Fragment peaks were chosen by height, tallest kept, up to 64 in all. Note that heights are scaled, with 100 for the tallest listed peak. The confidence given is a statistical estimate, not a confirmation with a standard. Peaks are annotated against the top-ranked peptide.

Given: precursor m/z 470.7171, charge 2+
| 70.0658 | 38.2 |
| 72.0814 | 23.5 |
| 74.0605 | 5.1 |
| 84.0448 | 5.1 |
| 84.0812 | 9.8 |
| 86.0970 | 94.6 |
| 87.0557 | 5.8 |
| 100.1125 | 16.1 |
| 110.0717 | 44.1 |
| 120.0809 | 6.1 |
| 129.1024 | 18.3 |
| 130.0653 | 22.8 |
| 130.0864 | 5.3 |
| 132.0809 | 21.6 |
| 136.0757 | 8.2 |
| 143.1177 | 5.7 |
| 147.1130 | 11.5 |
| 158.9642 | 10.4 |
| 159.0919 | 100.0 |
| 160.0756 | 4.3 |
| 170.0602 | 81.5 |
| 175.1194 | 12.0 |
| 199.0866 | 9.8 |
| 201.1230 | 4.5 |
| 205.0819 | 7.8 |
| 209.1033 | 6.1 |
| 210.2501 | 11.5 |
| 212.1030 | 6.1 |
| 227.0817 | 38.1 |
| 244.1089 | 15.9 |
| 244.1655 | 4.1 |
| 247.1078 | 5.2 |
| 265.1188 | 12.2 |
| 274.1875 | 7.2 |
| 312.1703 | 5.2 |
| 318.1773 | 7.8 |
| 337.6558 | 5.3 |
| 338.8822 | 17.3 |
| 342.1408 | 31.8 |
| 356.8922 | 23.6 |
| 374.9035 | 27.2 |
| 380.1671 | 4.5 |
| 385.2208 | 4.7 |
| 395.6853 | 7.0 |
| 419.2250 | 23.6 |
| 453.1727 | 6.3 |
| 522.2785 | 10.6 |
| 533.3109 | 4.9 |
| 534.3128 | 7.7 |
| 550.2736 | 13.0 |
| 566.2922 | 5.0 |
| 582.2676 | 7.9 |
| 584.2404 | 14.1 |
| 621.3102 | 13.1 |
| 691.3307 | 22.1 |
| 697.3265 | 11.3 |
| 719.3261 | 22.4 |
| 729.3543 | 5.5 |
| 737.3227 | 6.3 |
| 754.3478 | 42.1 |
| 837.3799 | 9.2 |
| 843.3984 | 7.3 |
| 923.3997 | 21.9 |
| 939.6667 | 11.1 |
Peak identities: 84.0448 [immonium Q-NH3]; 86.0970 [immonium L/I]; 87.0557 [immonium N]; 110.0717 [immonium H]; 159.0919 [immonium W]; 205.0819 [y2]; 244.1089 [b2]; 342.1408 [y3]; 380.1671 [int. NQH]; 395.6853 [b7-NH3^2+]; 453.1727 [y4-NH3]; 582.2676 [b5-NH3]; 584.2404 [y5]; 697.3265 [y6]; 719.3261 [b6-NH3]; 737.3227 [y7-NH3]; 754.3478 [y7]
Proposed peptide: WGLNQHAD (almost certain)
Modified residues: none | Error: -0.2 ppm | Share of listed intensity explained: 40% | Bonds covered: 5 of 7 | Measured neutral mass: 939.420 Da

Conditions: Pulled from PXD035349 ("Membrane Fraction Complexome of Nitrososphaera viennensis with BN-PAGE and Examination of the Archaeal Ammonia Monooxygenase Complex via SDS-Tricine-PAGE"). Derived from Nitrososphaera viennensis EN76. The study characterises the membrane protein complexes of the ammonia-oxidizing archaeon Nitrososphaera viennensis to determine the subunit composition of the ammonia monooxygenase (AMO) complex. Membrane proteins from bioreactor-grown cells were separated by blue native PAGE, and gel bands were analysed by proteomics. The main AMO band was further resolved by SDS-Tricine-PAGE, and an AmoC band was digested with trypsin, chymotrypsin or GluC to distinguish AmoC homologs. Conditions of this sample: strain: EN76; material: membrane fraction; medium: freshwater medium with ammonium chloride and pyruvate; setting: continuous bioreactor culture; extract: n-dodecyl-beta-D-maltoside solubilised membrane proteins, gel bands. Cleavage enzyme: trypsin. Which instrument? Q Exactive HF. Processing: isotope clusters collapsed and converted to charge 1; other peaks left as measured.